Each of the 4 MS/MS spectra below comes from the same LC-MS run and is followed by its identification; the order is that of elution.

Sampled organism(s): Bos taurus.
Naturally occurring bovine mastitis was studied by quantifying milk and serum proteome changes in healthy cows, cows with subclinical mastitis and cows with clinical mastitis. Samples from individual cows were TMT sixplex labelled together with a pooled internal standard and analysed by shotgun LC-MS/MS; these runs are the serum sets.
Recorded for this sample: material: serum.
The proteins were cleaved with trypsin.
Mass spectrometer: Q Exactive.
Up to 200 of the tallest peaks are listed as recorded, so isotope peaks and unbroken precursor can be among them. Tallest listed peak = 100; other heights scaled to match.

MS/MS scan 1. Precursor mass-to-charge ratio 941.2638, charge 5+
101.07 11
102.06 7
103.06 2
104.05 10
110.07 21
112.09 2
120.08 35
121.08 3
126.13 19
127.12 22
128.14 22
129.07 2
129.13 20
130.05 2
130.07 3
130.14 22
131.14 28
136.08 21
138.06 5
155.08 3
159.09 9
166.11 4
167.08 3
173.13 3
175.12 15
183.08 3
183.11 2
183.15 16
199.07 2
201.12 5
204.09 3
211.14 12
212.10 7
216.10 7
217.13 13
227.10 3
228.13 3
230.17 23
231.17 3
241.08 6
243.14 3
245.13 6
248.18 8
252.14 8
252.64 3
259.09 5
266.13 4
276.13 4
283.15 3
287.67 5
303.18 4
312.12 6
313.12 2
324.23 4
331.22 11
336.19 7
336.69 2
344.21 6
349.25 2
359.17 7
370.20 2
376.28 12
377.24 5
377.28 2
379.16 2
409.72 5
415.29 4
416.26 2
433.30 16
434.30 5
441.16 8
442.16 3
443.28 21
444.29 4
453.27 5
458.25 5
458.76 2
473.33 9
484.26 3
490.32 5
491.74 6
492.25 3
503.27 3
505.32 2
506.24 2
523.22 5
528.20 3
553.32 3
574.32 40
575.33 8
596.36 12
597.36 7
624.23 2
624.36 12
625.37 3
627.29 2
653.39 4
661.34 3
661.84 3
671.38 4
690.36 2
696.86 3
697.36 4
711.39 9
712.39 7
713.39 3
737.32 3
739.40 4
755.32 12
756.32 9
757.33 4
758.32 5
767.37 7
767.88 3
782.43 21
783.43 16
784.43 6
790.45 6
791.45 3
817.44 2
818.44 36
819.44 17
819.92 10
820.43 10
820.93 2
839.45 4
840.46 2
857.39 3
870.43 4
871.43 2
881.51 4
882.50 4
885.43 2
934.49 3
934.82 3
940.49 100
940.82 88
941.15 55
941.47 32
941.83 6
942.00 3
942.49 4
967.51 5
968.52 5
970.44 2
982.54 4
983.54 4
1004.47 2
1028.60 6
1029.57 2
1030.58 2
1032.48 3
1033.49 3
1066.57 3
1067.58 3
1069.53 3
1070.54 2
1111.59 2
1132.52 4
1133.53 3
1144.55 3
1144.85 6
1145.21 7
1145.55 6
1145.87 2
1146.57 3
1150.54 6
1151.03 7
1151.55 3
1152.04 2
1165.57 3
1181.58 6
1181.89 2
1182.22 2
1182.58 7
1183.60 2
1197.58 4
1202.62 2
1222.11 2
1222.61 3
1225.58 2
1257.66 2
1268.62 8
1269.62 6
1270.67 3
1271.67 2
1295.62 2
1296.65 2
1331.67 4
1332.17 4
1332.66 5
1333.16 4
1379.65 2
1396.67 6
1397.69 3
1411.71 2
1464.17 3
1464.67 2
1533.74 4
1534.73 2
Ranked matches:
- [+229.1629]-NVMPFPLLEPFNFHDVFQPFYDMIHQAQQAMDAHLQR with an M+1 precursor (90%)
- [+229.1629]-NVMPFPLLEPFN[+0.9840]FHDVFQPFYDMIHQAQQAMDAHLQR (5%)
The 1 Da shift has two readings: isotope or deamidation.
Marked peaks, taking the likeliest candidate: 175.12 (y1), 303.18 (y2), 416.26 (y3), 553.32 (y4), 624.36 (y5), 739.40 (y6), 370.20 (y6^2+), 870.43 (y7), 1069.53 (y9), 1197.58 (y10), 1268.62 (y11), 1396.67 (y12), 1533.74 (y13), 767.37 (y13^2+), 1150.54 (y19^2+), 1144.55 (y28^3+), 344.21 (b1), 443.28 (b2), 574.32 (b3), 671.38 (b4), 818.44 (b5), 1379.65 (y12-NH3), 415.29 (a2), 790.45 (a5), 324.23 (internal PLL), 359.17 (internal PFN), 453.27 (internal PLLE), 506.24 (internal PFNF), 523.22 (internal PFYD), 758.32 (internal PFNFHD), 101.07 (imm(Q)), 102.06 (imm(E)), 104.05 (imm(M)), 110.07 (imm(H)), 112.09 (imm(R-NH3)), 120.08 (imm(F)), 136.08 (imm(Y)), 230.17 (intact tag), 126.13 (reporter ion), 127.12 (reporter ion), 128.14 (reporter ion), 129.13 (reporter ion), 130.14 (reporter ion), 131.14 (reporter ion), 121.08 (imm(F) iso1), 231.17 (intact tag iso1), 444.29 (b2 iso1), 575.33 (b3 iso1), 625.37 (y5 iso1), 767.88 (y13^2+ iso1), 819.44 (b5 iso1), 871.43 (y7 iso1), 1070.54 (y9 iso1), 1151.03 (y19^2+ iso1), 1269.62 (y11 iso1), 1534.73 (y13 iso1)

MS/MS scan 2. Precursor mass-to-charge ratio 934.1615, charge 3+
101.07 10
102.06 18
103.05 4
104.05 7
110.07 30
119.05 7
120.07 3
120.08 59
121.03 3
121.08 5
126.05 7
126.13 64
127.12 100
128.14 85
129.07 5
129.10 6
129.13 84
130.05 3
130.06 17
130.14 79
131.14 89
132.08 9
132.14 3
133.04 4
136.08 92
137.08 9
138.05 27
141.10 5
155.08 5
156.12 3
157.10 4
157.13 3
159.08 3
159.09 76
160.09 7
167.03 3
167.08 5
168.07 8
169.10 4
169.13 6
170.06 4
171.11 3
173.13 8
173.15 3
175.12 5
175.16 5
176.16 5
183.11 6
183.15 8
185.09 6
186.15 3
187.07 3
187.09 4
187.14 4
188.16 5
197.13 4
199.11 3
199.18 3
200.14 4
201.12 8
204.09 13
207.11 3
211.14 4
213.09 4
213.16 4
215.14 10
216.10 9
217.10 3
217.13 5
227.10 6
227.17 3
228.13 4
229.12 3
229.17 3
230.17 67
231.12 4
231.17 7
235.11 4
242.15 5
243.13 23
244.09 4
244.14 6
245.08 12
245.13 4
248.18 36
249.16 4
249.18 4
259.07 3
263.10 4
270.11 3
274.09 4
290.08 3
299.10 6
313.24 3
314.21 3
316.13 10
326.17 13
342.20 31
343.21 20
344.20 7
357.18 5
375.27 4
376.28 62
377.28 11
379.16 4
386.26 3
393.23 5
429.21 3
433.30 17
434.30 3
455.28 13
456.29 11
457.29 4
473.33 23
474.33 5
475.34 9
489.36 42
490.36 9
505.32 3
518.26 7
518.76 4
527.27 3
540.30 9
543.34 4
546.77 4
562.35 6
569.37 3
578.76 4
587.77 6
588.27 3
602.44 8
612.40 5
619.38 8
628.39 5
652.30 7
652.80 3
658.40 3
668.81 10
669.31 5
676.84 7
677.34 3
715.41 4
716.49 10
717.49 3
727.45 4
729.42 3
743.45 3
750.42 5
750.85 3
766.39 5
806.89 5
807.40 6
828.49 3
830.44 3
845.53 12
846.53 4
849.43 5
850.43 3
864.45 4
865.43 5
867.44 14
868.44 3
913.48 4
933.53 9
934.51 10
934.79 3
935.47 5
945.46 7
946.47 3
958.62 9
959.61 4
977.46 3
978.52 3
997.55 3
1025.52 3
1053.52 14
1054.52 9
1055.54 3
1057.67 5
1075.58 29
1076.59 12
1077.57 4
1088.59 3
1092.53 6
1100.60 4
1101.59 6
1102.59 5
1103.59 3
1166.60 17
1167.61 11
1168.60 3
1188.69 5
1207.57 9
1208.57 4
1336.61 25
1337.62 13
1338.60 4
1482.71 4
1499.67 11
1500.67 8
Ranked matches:
- [+229.1629]-YFPETWIW[+15.9949]ELIPLDMWGK[+229.1629] with an M+2 precursor (85%)
- [+229.1629]-YFPETWIWELIP[+15.9949]LDMWGK[+229.1629] with an M+2 precursor (10%)
The doubt is over which residue is modified.
Marked peaks, taking the likeliest candidate: 376.28 (y1), 433.30 (y2), 619.38 (y3), 750.42 (y4), 865.43 (y5), 978.52 (y6), 1075.58 (y7), 393.23 (b1), 540.30 (b2), 867.44 (b5), 1053.52 (b6), 1166.60 (b7), 849.43 (b5-H2O), 1025.52 (a6), 326.17 (internal PLD), 102.06 (imm(E)), 104.05 (imm(M)), 120.08 (imm(F)), 136.08 (imm(Y)), 159.09 (imm(W)), 230.17 (intact tag), 126.13 (reporter ion), 127.12 (reporter ion), 128.14 (reporter ion), 129.13 (reporter ion), 130.14 (reporter ion), 131.14 (reporter ion), 121.08 (imm(F) iso1), 132.14 (reporter ion iso1), 137.08 (imm(Y) iso1), 160.09 (imm(W) iso1), 231.17 (intact tag iso1), 377.28 (y1 iso1), 434.30 (y2 iso1), 850.43 (b5-H2O iso1), 868.44 (b5 iso1), 1054.52 (b6 iso1), 1076.59 (y7 iso1), 1167.61 (b7 iso1), 1168.60 (b7 iso2)

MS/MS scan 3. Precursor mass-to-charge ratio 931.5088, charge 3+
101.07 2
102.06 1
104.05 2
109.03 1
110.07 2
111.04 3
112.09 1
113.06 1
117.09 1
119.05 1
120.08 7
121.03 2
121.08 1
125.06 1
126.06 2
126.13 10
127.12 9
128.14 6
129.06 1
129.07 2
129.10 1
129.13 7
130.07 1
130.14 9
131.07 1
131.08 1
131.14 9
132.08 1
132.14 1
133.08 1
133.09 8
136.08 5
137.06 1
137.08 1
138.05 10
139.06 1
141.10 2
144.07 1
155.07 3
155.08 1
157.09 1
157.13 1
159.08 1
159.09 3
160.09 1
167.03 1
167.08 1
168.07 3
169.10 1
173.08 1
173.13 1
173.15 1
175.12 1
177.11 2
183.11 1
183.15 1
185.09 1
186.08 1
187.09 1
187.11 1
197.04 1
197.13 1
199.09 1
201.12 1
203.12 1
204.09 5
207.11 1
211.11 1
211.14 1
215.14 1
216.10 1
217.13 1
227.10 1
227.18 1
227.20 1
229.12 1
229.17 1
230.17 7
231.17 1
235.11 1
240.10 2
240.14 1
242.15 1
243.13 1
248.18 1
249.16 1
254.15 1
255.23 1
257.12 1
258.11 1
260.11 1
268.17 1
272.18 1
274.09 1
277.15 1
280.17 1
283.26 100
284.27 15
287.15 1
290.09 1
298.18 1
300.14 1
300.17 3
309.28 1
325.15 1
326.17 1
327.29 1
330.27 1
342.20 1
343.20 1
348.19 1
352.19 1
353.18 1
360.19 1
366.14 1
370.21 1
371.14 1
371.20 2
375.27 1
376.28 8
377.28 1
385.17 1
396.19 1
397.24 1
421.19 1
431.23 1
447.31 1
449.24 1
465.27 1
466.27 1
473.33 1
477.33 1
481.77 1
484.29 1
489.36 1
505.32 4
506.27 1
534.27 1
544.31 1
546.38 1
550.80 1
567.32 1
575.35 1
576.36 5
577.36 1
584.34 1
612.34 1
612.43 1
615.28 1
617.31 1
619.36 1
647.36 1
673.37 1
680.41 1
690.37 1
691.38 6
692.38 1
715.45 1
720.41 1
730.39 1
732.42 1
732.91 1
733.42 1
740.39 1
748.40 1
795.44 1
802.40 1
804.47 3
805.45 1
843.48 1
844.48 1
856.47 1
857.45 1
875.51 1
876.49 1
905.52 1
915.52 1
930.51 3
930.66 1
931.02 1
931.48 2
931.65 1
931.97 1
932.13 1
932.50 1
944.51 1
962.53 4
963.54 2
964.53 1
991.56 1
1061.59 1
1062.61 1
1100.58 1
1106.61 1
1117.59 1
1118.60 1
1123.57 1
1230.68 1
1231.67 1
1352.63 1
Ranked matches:
- LWAYLTIQQLLEQMVSALDAEK[+229.1629] (90%)
Marked peaks: 376.28 (y1), 505.32 (y2), 576.36 (y3), 691.38 (y4), 804.47 (y5), 875.51 (y6), 962.53 (y7), 481.77 (y7^2+), 1061.59 (y8), 300.17 (b2), 371.20 (b3), 534.27 (b4), 647.36 (b5), 748.40 (b6), 1117.59 (b9), 1230.68 (b10), 280.17 (y3-NH3^2+), 673.37 (y4-H2O), 730.39 (b6-H2O), 843.48 (b7-H2O), 1100.58 (b9-NH3), 272.18 (a2), 343.20 (internal TIQ), 348.19 (internal AYL), 370.21 (internal IQQ), 421.19 (internal WAY), 449.24 (internal AYLT), 101.07 (imm(Q)), 102.06 (imm(E)), 104.05 (imm(M)), 136.08 (imm(Y)), 159.09 (imm(W)), 230.17 (intact tag), 126.13 (reporter ion), 127.12 (reporter ion), 128.14 (reporter ion), 129.13 (reporter ion), 130.14 (reporter ion), 131.14 (reporter ion), 132.14 (reporter ion iso1), 137.08 (imm(Y) iso1), 160.09 (imm(W) iso1), 231.17 (intact tag iso1), 377.28 (y1 iso1), 577.36 (y3 iso1), 692.38 (y4 iso1), 844.48 (b7-H2O iso1), 963.54 (y7 iso1), 1062.61 (y8 iso1), 1231.67 (b10 iso1)

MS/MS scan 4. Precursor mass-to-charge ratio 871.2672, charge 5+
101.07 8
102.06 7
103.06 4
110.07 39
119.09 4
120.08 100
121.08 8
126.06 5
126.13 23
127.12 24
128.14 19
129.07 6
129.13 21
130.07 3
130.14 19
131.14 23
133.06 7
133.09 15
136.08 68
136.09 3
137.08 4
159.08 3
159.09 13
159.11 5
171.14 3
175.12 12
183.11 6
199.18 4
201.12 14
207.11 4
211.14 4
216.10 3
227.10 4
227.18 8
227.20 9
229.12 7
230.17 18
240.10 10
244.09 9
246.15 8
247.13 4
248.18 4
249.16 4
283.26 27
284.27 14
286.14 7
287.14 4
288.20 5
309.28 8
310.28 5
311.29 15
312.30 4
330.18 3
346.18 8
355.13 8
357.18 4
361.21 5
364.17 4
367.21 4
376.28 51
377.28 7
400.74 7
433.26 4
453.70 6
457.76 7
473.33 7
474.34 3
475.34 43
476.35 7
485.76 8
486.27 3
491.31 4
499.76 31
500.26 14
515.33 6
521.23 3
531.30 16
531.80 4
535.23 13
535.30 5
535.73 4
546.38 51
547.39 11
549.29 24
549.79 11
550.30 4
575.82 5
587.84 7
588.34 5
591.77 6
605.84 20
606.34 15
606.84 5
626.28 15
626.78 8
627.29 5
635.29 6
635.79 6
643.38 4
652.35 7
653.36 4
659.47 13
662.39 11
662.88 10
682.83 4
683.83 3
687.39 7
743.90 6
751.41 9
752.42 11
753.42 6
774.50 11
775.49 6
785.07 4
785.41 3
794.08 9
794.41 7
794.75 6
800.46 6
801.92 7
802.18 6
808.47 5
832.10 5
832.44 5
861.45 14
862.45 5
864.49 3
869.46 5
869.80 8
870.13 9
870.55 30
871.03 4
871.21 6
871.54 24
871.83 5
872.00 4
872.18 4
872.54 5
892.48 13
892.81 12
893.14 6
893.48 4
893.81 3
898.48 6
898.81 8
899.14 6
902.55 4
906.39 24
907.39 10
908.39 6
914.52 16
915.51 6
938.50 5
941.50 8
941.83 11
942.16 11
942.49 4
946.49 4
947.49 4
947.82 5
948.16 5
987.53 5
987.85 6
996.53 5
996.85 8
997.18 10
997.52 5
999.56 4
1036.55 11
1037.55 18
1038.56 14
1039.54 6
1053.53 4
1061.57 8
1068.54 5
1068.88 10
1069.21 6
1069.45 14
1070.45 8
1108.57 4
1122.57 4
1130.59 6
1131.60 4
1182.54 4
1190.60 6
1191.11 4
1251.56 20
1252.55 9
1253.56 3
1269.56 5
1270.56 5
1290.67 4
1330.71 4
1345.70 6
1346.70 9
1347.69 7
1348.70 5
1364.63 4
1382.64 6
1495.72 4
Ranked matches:
- [+229.1629]-TEVSTNHVLIYFEELTHHILSFFFSVEQDIAVK[+229.1629] with an M+1 precursor (95%)
Marked peaks: 376.28 (y1), 475.34 (y2), 546.38 (y3), 659.47 (y4), 774.50 (y5), 902.55 (y6), 861.45 (b6), 499.76 (b7^2+), 549.29 (b8^2+), 605.84 (b9^2+), 662.39 (b10^2+), 743.90 (b11^2+), 946.49 (b14^2+), 1190.60 (b18^2+), 794.08 (b18^3+), 869.46 (b20^3+), 898.48 (b21^3+), 996.53 (b23^3+), 183.11 (internal LS-H2O), 199.18 (internal LI-CO), 201.12 (internal LS), 216.10 (internal TN), 227.18 (internal LI), 229.12 (internal EV), 244.09 (internal QD), 357.18 (internal VEQ), 101.07 (imm(Q)), 102.06 (imm(E)), 110.07 (imm(H)), 120.08 (imm(F)), 136.08 (imm(Y)), 230.17 (intact tag), 126.13 (reporter ion), 127.12 (reporter ion), 128.14 (reporter ion), 129.13 (reporter ion), 130.14 (reporter ion), 131.14 (reporter ion), 121.08 (imm(F) iso1), 137.08 (imm(Y) iso1), 377.28 (y1 iso1), 476.35 (y2 iso1), 500.26 (b7^2+ iso1), 547.39 (y3 iso1), 549.79 (b8^2+ iso1), 550.30 (b8^2+ iso2), 606.34 (b9^2+ iso1), 606.84 (b9^2+ iso2), 775.49 (y5 iso1), 794.41 (b18^3+ iso1), 862.45 (b6 iso1), 869.80 (b20^3+ iso1), 870.13 (b20^3+ iso2), 898.81 (b21^3+ iso1), 899.14 (b21^3+ iso2), 1191.11 (b18^2+ iso1)